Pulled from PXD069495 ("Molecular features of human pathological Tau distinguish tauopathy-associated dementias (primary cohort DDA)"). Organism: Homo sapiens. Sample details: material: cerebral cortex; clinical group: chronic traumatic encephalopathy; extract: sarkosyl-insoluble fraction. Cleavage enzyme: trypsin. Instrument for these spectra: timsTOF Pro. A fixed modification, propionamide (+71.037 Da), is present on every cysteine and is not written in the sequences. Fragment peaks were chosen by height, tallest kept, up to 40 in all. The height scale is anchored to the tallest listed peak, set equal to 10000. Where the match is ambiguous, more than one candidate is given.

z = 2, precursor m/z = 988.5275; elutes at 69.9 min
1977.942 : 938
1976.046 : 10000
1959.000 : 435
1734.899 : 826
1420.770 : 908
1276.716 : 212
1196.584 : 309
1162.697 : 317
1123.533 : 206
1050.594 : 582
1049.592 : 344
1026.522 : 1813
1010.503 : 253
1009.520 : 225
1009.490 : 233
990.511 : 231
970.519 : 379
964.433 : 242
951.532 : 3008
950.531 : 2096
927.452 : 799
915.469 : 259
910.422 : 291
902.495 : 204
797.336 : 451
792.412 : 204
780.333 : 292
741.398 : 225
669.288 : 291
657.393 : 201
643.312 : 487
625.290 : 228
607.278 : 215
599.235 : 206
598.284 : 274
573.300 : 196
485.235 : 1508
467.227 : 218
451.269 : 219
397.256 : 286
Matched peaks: 397.256 (y3 +HIK) | 950.531 (y8) | 1049.592 (y9 +V) | 1162.697 (y10 +L) | 1276.716 (y11 +N) | 1420.770 (y13 +SG) | 1734.899 (y16 +QDA) | 485.235 (b5) | 643.312 (b7 +AS) | 927.452 (b10 +GNL) | 1026.522 (b11 +V) | 915.469 (b18++) | 467.227 (b5-H2O) | 625.290 (b7-H2O) | 797.336 (b9-NH3) | 910.422 (b10-NH3) | 1009.490 (b11-NH3) | 1976.046 (precursor)
Candidate sequences: {"AGLQDASGNLVPLEDVHIK": 0.99}
Mods: none; Intensity explained: 70%; Bonds covered: 10 of 18; From protein: Protein mono-ADP-ribosyltransferase PARP4 (PARP4, Q9UKK3); Position in protein: 611-629; Measured neutral mass: 1975.040 Da; Order not fixed by the main ion series: A1-L3, Q4-D5, P12-V16, H17-I18